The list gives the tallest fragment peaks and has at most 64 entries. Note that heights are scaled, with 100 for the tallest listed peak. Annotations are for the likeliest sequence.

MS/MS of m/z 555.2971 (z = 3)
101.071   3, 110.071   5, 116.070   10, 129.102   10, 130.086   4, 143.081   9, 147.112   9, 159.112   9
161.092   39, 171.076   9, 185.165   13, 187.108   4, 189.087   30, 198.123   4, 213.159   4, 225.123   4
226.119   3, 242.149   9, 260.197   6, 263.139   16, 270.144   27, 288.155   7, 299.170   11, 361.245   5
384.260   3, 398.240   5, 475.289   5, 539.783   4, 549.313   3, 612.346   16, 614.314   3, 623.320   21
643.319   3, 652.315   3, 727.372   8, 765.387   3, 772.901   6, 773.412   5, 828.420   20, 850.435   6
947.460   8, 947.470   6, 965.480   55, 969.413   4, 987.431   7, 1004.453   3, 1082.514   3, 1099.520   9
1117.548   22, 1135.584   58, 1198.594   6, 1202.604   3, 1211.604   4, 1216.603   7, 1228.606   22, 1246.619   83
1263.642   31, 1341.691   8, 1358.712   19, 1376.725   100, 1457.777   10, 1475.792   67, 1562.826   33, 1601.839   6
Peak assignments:
101.071  Imm-Q
110.071  Imm-H
129.102  y_1-H2O
130.086  y_1-NH3
147.112  y_1
159.112  internal SV-CO
161.092  a_2
171.076  b_2-H2O
185.165  internal VI-CO
187.108  internal SV
189.087  b_2
213.159  internal VI
242.149  internal IQ
260.197  y_2
270.144  b_3-H2O
288.155  b_3
299.170  internal IQG
361.245  y_3
398.240  internal VIQG
475.289  y_4
539.783  y_9(2+)
612.346  y_5
623.320  y_11-H2O(2+)
643.319  b_12-H2O(2+)
727.372  y_6
828.420  y_7
947.470  y_8-H2O
965.480  y_8
1135.584  y_10
1246.619  y_11-NH3
1263.642  y_11
1358.712  y_12-H2O
1376.725  y_12
1457.777  y_13-H2O
1475.792  y_13
1562.826  y_14
Proposed peptide: TSVIQGIHTDHNTLK
Chance of being right: 99%
Molecular formula: C71H118N22O24; Calculated monoisotopic mass: 1662.8689 Da; Intensity explained: 80%; Observed mass: 1662.869 Da

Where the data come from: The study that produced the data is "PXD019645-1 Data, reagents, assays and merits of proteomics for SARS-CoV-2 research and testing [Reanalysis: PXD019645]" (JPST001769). Digestion was done with trypsin. Instrument: Orbitrap Fusion Lumos.